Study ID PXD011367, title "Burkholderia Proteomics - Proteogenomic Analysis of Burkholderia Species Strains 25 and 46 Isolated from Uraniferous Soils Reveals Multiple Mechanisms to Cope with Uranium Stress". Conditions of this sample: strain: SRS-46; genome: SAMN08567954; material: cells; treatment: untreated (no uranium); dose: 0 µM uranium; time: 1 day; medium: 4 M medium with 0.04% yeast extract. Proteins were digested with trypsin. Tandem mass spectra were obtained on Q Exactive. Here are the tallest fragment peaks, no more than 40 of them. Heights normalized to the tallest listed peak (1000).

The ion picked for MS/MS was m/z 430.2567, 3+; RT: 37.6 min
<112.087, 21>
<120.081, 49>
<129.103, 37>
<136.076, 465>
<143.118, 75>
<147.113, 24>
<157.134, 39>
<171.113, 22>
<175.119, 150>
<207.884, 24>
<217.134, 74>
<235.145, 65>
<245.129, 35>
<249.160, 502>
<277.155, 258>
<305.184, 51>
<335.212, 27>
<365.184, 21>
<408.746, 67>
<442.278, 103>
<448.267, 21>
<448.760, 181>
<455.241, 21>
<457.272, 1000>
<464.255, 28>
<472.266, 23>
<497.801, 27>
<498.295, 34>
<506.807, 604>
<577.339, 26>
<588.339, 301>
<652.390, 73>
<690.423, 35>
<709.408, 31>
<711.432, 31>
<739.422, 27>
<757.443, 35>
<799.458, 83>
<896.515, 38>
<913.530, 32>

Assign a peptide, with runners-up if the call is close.
LYVPFARPGLR
Confidence: near certain

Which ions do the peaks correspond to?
[(112.087, "immonium R-NH3"), (120.081, "immonium F"), (136.076, "immonium Y"), (143.118, "int. GL-CO"), (171.113, "int. GL"), (175.119, "y(1)"), (217.134, "int. PF-CO"), (245.129, "int. PF"), (249.160, "a(2)"), (277.155, "b(2)"), (305.184, "y(8)+++"), (335.212, "y(6)++"), (408.746, "y(7)++"), (442.278, "y(4)"), (448.760, "y(8)-NH3++"), (457.272, "y(8)++"), (464.255, "b(8)-NH3++"), (472.266, "int. PFAR"), (498.295, "y(9)-NH3++"), (506.807, "y(9)++"), (588.339, "y(10)++"), (652.390, "y(6)-NH3"), (799.458, "y(7)-NH3"), (896.515, "y(8)-NH3"), (913.530, "y(8)")]